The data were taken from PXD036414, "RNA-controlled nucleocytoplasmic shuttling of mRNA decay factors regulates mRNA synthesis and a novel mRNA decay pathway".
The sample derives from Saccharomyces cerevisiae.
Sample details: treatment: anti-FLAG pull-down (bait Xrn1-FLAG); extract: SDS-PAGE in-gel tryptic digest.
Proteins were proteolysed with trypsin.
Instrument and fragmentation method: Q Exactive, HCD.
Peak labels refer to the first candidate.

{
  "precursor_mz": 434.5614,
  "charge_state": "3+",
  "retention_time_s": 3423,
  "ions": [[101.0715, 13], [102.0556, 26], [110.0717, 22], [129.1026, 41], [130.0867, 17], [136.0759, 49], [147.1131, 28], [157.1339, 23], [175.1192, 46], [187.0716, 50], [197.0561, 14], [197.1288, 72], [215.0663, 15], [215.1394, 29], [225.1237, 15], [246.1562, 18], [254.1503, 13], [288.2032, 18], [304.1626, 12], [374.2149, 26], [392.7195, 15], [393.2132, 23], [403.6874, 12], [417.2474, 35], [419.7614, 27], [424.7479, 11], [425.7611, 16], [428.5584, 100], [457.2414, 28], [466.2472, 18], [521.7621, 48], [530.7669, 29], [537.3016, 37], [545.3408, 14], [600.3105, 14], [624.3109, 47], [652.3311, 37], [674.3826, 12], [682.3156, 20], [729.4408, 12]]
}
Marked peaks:
m/z 175.1192: y1+
m/z 304.1626: y2+
m/z 417.2474: y3+
m/z 545.3408: y4+
m/z 674.3826: y5+
m/z 466.2472: y7++
m/z 530.7669: y8++
m/z 392.7195: y6-H2O++
m/z 393.2132: y6-NH3++
m/z 457.2414: y7-H2O++
m/z 521.7621: y8-H2O++
m/z 225.1237: b2-NH3+
m/z 101.0715: a1+
m/z 428.5584: p-H2O+++
m/z 102.0556: immonium E
Rank 1: QLEEQEKLER, 0.99
Modifications: none; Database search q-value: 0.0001; Protein's organism: Saccharomyces cerevisiae; Measured neutral mass: 1300.662 Da; Order taken from the database: Q1-L2, E4-Q5